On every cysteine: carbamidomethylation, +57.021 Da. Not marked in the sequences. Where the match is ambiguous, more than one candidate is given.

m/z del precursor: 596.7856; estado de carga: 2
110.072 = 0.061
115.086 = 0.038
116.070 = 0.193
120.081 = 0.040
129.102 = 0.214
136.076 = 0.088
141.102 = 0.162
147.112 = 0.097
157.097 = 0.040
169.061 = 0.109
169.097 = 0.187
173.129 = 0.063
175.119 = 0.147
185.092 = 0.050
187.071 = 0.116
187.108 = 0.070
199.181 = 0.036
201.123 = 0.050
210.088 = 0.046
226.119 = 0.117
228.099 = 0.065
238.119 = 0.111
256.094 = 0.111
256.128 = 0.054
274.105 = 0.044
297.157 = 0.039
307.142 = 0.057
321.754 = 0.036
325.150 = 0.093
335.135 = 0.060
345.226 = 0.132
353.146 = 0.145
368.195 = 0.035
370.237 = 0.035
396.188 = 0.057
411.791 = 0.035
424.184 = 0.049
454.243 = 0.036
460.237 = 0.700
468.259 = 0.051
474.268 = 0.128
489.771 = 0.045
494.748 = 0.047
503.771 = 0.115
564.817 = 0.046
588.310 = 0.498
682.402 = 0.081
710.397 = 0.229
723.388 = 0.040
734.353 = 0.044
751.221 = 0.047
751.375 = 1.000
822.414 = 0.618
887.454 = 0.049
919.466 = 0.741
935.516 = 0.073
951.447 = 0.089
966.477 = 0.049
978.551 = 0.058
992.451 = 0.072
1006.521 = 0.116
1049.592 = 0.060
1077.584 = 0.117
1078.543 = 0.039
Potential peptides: {"EGSPAYNEGLR": "99%"}
Mods: none
Formula: C50H77N15O19
Calculated monoisotopic mass: 1191.5520 Da
Explained intensity: 64%
Backbone bonds with an ion: 8 of 10
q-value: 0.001
Measured neutral mass: 1191.557 Da
Annotation:
110.072 = 0.061 ?
115.086 = 0.038 ?
116.070 = 0.193 ?
120.081 = 0.040 ?
129.102 = 0.214 ?
136.076 = 0.088 Y immonium
141.102 = 0.162 internal PA-CO
147.112 = 0.097 ?
157.097 = 0.040 internal SP-CO
169.061 = 0.109 b2-H2O
169.097 = 0.187 internal PA
173.129 = 0.063 ?
175.119 = 0.147 y1
185.092 = 0.050 internal SP
187.071 = 0.116 b2
187.108 = 0.070 ?
199.181 = 0.036 ?
201.123 = 0.050 ?
210.088 = 0.046 ?
226.119 = 0.117 ?
228.099 = 0.065 ?
238.119 = 0.111 internal SPA-H2O
256.094 = 0.111 b3-H2O
256.128 = 0.054 internal SPA
274.105 = 0.044 b3
297.157 = 0.039 ?
307.142 = 0.057 ?
321.754 = 0.036 ?
325.150 = 0.093 ?
335.135 = 0.060 ?
345.226 = 0.132 y3
353.146 = 0.145 b4-H2O
368.195 = 0.035 ?
370.237 = 0.035 ?
396.188 = 0.057 ?
411.791 = 0.035 ?
424.184 = 0.049 b5-H2O
454.243 = 0.036 ?
460.237 = 0.700 y8²⁺
468.259 = 0.051 ?
474.268 = 0.128 y4
489.771 = 0.045 ?
494.748 = 0.047 y9-H2O²⁺
503.771 = 0.115 ?
564.817 = 0.046 ?
588.310 = 0.498 y5
682.402 = 0.081 ?
710.397 = 0.229 ?
723.388 = 0.040 ?
734.353 = 0.044 y6-NH3
751.221 = 0.047 ?
751.375 = 1.000 y6
822.414 = 0.618 y7
887.454 = 0.049 ?
919.466 = 0.741 y8
935.516 = 0.073 ?
951.447 = 0.089 ?
966.477 = 0.049 ?
978.551 = 0.058 ?
992.451 = 0.072 ?
1006.521 = 0.116 ?
1049.592 = 0.060 ?
1077.584 = 0.117 ?
1078.543 = 0.039 ?

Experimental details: Coral skeleton with tissue was lysed in 5% SDS by brushing and tip sonication, then reduced (DTT), alkylated (CAA) and trypsin-digested on micro S-traps; label-free bottom-up LC-MS/MS on an Orbitrap Fusion Lumos. Sample conditions: organism: Colpophyllia natans; material: coral nubbin (tissue with skeleton). The proteins were cleaved with trypsin. Run on Orbitrap Fusion Lumos.